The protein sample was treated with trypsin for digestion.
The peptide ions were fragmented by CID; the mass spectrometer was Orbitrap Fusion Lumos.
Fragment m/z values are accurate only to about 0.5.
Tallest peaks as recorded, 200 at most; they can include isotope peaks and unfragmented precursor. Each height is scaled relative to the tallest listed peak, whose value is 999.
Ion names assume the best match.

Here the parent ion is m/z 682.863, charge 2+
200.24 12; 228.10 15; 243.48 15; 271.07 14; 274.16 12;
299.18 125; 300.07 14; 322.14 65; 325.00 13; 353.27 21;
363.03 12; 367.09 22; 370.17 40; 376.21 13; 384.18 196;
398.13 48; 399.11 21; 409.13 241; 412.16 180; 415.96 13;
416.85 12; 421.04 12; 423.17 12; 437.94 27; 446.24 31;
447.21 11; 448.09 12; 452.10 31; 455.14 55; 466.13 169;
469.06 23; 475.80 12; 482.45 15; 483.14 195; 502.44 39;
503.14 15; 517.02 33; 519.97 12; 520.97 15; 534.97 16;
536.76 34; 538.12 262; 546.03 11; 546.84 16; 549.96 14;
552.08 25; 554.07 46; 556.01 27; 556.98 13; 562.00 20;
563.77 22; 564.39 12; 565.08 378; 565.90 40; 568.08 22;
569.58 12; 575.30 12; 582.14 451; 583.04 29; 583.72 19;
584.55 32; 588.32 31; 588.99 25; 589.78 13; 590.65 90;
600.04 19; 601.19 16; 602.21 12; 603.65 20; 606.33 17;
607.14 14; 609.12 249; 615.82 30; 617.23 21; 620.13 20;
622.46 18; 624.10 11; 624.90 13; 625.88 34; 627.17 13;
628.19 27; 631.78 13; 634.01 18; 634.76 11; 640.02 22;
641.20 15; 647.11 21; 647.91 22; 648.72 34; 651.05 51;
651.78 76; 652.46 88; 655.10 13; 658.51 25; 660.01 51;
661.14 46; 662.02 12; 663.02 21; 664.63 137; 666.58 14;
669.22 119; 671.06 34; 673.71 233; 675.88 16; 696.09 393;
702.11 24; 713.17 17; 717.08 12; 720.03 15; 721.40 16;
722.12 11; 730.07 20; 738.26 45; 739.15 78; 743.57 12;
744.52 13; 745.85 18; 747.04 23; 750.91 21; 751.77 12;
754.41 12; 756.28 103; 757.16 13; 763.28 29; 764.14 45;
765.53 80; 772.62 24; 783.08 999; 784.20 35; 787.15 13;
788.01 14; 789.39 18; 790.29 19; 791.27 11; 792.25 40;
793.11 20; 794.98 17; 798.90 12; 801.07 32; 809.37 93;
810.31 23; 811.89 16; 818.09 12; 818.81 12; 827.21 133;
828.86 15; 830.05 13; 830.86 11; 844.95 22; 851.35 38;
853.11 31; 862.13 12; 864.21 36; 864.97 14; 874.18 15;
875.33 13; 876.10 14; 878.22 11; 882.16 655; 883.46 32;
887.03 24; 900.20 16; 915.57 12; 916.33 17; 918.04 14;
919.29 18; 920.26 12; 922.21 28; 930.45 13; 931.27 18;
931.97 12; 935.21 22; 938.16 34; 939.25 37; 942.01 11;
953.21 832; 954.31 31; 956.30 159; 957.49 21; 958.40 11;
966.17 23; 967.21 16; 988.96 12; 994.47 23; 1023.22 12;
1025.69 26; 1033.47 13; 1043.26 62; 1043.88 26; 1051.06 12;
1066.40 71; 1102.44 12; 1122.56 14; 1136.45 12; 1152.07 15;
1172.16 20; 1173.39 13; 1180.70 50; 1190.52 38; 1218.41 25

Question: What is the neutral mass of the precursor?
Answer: 1363.711 Da. Working: subtract the proton mass 1.00728 from the m/z, then multiply by 2.

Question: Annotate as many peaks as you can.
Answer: 322.14 y2+, 409.13 y3+, 538.12 y4+, 609.12 y5+, 696.09 y6+, 783.08 y7+, 882.16 y8+, 953.21 y9+, 1066.40 y10+, 590.65 y11++, 299.18 b3+, 412.16 b4+, 483.14 b5+, 582.14 b6+, 669.22 b7+, 756.28 b8+, 827.21 b9+, 956.30 b10+, 1043.26 b11+, 1190.52 b12+, 864.21 y8-H2O+, 935.21 y9-H2O+, 466.13 b5-NH3+, 565.08 b6-NH3+, 738.26 b8-H2O+, 739.15 b8-NH3+, 809.37 b9-H2O+, 939.25 b10-NH3+, 384.18 a4+, 455.14 a5+, 673.71 precursor-H2O++, 565.90 b6-NH3+ iso1, 583.04 b6+ iso1, 757.16 b8+ iso1, 784.20 y7+ iso1, 954.31 y9+ iso1, 957.49 b10+ iso1

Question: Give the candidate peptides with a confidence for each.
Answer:
  LANIAVSSAESFR (confident)

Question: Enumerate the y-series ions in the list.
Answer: y2, y3, y4, y5, y6, y7, y8, y9, y10 and y11.